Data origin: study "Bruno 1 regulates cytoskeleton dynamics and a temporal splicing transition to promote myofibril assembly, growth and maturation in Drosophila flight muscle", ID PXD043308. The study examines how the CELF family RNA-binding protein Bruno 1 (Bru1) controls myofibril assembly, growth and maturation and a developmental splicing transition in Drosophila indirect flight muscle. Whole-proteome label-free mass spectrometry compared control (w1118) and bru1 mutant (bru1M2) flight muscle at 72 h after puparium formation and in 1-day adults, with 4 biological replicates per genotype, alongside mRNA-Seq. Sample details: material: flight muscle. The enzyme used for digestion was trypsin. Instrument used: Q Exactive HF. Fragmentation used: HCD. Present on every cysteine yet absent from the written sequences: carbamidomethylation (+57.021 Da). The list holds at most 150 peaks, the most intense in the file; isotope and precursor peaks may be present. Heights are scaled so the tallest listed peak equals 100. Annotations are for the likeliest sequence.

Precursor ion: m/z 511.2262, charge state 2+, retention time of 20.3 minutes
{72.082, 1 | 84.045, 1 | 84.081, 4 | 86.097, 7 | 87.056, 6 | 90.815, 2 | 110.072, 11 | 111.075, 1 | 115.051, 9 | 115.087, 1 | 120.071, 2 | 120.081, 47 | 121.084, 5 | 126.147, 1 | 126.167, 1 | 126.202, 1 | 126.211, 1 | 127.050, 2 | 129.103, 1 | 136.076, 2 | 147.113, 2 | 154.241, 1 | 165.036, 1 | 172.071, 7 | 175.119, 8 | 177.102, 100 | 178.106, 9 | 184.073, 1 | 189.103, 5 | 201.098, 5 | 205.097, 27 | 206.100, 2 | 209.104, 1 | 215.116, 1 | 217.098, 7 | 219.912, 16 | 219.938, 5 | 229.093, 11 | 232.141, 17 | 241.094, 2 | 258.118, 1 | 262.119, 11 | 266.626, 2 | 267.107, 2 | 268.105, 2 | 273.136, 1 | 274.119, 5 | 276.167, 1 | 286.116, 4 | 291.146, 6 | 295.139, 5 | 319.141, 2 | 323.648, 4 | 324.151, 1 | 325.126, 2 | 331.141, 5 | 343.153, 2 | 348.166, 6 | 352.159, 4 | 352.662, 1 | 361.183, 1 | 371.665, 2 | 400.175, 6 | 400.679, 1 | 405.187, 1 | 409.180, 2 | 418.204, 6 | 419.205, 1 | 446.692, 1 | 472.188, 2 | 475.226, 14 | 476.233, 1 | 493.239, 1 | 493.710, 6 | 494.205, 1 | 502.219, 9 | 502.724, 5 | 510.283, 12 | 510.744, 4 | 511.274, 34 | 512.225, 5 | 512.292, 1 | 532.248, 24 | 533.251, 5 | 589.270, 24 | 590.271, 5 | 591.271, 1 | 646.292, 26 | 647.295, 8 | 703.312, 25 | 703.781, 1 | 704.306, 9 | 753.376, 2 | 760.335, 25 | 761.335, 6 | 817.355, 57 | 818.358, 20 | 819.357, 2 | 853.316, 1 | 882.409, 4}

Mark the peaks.
177.102 [a2], 817.355 [y11], 120.081 [immonium F], 205.097 [b2], 646.292 [y8], 703.312 [y9], 760.335 [y10], 589.270 [y7], 532.248 [y6], 818.358 [y11 M+1], 232.141 [y2], 475.226 [y5], 262.119 [b3], 229.093 [int. GGGG], 178.106 [a2 M+1], 115.051 [int. GG], 502.219 [parent-H2O++], 175.119 [y1], 647.295 [y8 M+1], 172.071 [int. GGG], 400.175 [y11-H2O++], 761.335 [y10 M+1], 418.204 [y4], 291.146 [a4], 87.056 [int. GG-CO], 121.084 [immonium F M+1], 502.724 [parent-H2O++ M+1], 590.271 [y7 M+1], 533.251 [y6 M+1], 295.139 [y7++], 323.648 [y8++], 352.159 [y9++], 371.665 [y10-H2O++], 819.357 [y11 M+2], 343.153 [y9-H2O++], 319.141 [b4], 409.180 [y11++], 206.100 [b2 M+1], 266.626 [y6++], 352.662 [y9++ M+1], 419.205 [y4 M+1], 400.679 [y11-H2O++ M+1], 215.116 [y2-NH3], 476.233 [y5 M+1], 361.183 [y3], 324.151 [y8++ M+1], 84.045 [immonium E-H2O], 591.271 [y7 M+2]

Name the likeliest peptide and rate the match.
GFGGGGGGGGEGR (high)

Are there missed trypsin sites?
No site was missed.

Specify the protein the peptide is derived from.
ATP-dependent RNA helicase p62 (Rm62, P19109), residues 702 to 714.

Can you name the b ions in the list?
b2, b3 and b4.